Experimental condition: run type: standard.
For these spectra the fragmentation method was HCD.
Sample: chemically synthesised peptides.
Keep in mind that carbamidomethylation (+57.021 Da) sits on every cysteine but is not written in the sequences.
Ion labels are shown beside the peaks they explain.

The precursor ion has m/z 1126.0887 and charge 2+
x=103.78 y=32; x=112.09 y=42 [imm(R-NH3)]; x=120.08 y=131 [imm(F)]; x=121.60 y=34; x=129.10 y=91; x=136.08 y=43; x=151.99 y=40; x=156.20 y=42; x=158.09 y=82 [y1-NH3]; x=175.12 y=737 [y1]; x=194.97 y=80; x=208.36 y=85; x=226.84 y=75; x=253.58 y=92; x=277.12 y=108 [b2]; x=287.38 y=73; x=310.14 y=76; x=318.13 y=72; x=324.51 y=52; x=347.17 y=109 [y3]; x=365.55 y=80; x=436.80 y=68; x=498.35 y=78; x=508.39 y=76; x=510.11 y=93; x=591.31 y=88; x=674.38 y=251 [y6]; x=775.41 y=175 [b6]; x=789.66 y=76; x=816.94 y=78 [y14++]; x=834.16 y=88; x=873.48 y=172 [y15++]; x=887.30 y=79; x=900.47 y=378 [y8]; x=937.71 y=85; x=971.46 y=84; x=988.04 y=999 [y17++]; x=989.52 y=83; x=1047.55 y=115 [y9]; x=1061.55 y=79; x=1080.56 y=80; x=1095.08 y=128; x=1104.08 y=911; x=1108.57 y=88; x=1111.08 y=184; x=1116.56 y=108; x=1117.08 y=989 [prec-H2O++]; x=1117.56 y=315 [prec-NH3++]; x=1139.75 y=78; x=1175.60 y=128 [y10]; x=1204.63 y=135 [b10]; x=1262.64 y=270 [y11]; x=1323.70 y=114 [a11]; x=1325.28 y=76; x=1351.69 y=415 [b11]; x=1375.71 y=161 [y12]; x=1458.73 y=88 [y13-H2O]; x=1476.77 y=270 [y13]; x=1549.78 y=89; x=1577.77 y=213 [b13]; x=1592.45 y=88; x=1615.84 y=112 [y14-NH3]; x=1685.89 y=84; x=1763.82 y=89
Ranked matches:
#1 FETQLRTLSQFPETLLGDR (prob. 0.99)
Molecular formula: C100H159N27O32
Monoisotopic mass: 2250.1644 Da
Precursor mass error: -0.7 ppm
Backbone bonds with an ion: 12 of 18
Observed mass: 2250.163 Da